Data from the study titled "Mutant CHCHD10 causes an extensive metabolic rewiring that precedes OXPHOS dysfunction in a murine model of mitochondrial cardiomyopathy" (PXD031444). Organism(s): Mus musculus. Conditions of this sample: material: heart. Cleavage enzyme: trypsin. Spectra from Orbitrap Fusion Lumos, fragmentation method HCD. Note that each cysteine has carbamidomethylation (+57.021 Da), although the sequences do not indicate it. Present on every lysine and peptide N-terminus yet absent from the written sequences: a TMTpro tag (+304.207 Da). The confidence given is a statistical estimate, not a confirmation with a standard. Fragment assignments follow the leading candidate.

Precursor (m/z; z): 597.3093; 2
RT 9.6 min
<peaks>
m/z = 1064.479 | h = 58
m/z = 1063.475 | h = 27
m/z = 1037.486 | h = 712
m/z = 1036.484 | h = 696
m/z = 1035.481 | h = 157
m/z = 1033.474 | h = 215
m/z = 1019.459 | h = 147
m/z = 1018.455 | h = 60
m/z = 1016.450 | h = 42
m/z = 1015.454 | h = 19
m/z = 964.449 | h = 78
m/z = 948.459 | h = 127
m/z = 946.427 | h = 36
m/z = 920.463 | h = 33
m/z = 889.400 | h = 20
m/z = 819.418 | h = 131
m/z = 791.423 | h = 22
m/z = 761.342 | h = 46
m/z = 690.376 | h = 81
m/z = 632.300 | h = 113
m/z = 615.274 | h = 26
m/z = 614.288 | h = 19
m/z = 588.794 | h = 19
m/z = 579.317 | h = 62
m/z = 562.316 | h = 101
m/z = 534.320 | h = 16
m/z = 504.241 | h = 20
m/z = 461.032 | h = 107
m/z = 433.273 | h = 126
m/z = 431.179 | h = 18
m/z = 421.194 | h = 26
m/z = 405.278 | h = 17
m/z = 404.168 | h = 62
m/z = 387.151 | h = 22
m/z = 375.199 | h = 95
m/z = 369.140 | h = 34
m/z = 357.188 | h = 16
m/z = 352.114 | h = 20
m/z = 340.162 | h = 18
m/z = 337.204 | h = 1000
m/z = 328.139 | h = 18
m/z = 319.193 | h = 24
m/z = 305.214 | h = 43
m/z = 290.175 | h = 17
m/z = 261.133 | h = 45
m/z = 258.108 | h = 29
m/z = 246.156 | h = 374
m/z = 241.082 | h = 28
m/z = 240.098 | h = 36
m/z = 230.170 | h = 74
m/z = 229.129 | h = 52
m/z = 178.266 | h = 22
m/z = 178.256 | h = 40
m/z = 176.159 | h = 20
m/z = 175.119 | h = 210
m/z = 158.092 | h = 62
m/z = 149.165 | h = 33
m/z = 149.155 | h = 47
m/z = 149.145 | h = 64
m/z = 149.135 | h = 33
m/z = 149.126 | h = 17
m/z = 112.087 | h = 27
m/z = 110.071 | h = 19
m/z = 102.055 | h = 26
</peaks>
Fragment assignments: y1 +R = 175.119; y2 +A = 246.156; y3 +E = 375.199; y4 +E = 504.241; y5 +Q = 632.300; y6 +E = 761.342; b1 +Q = 433.273; b2 +E = 562.316; b3 +Q = 690.376; b4 +E = 819.418; b5 +E = 948.459; y1-NH3 = 158.092; y2-NH3 = 229.129; y3-H2O = 357.188; y5-H2O = 614.288; y5-NH3 = 615.274; a1 = 405.278; a2 = 534.320; a4 = 791.423; a5 = 920.463; prec-NH3^2 = 588.794; int. EQE-H2O = 369.140; int. EQE = 387.151; immonium E = 102.055; immonium R-NH3 = 112.087; intact tag = 305.214
Peptide candidates:
* QEQEEAR - 0.99
Chemical formula: C42[13C]7H81N13[15N]2O19
Monoisotopic mass: 1192.6009 Da
Mass error: +2.7 ppm
Explained intensity: 31%
Bond coverage: 6 of 6
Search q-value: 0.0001
Order not fixed by the main ion series: none